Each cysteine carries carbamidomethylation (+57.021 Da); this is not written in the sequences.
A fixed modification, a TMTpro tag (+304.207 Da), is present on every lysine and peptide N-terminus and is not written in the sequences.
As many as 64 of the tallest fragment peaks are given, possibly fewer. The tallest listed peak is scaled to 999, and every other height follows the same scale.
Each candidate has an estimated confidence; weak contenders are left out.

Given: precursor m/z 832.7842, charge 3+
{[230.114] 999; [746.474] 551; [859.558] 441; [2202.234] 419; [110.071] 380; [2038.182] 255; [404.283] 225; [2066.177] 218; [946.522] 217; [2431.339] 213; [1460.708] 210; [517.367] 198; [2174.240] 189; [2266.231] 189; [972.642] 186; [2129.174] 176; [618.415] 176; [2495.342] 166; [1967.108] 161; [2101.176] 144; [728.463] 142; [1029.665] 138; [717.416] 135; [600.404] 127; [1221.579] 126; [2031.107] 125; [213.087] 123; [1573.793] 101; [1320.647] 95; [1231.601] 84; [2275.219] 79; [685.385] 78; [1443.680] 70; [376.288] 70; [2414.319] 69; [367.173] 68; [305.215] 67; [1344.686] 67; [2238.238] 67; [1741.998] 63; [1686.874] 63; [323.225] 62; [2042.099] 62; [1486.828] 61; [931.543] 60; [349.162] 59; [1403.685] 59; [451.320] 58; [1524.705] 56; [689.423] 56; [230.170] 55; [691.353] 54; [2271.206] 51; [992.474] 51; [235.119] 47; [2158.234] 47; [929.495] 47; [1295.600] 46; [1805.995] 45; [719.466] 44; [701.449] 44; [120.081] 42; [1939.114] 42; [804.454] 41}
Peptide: VLTQLLGM[Oxidation]VCDVRPQVHPN
Match confidence: 0.99
Modified residues: oxidation on M8
Precursor error: -0.2 ppm
Bond coverage: 14 of 18
Measured neutral mass: 2495.331 Da
Peptide ends: one end was not made by the enzyme
Residues the ladder does not order: C10-D11, V12-R13, P14-Q15, P18-N19
Annotated peaks:
{[230.114] 999 y2; [746.474] 551 b4; [859.558] 441 b5; [2202.234] 419 ?; [110.071] 380 imm H; [2038.182] 255 ?; [404.283] 225 b1; [2066.177] 218 b16-CH4SO; [946.522] 217 y8; [2431.339] 213 ?; [1460.708] 210 y13-CH4SO; [517.367] 198 b2; [2174.240] 189 ?; [2266.231] 189 ?; [972.642] 186 b6; [2129.174] 176 ?; [618.415] 176 b3; [2495.342] 166 ?; [1967.108] 161 b15-CH4SO; [2101.176] 144 ?; [728.463] 142 b4-H2O; [1029.665] 138 b7; [717.416] 135 ?; [600.404] 127 b3-H2O; [1221.579] 126 y10; [2031.107] 125 b15; [213.087] 123 y2-NH3; [1573.793] 101 y14-CH4SO; [1320.647] 95 y11; [1231.601] 84 ?; [2275.219] 79 ?; [685.385] 78 ?; [1443.680] 70 ?; [376.288] 70 a1; [2414.319] 69 ?; [367.173] 68 y3; [305.215] 67 intact tag; [1344.686] 67 ?; [2238.238] 67 ?; [1741.998] 63 b13-CH4SO; [1686.874] 63 y15-CH4SO; [323.225] 62 ?; [2042.099] 62 ?; [1486.828] 61 b11-CH4SO; [931.543] 60 ?; [349.162] 59 y3-H2O; [1403.685] 59 y12-CH4SO; [451.320] 58 ?; [1524.705] 56 y13; [689.423] 56 ?; [230.170] 55 ?; [691.353] 54 y6; [2271.206] 51 ?; [992.474] 51 ?; [235.119] 47 internal-HP; [2158.234] 47 ?; [929.495] 47 y8-NH3; [1295.600] 46 ?; [1805.995] 45 b13; [719.466] 44 ?; [701.449] 44 ?; [120.081] 42 ?; [1939.114] 42 ?; [804.454] 41 ?}

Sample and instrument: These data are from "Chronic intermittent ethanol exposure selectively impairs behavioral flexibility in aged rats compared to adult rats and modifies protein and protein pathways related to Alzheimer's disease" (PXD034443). Sample: Rattus norvegicus. Recorded for this sample: material: hippocampus; time: young adult (8 weeks old at start); tmt mix: ethanol gavage and water gavage rats; fraction: 5. Peptides were produced with trypsin as the protease. The spectra were recorded on Q Exactive HF.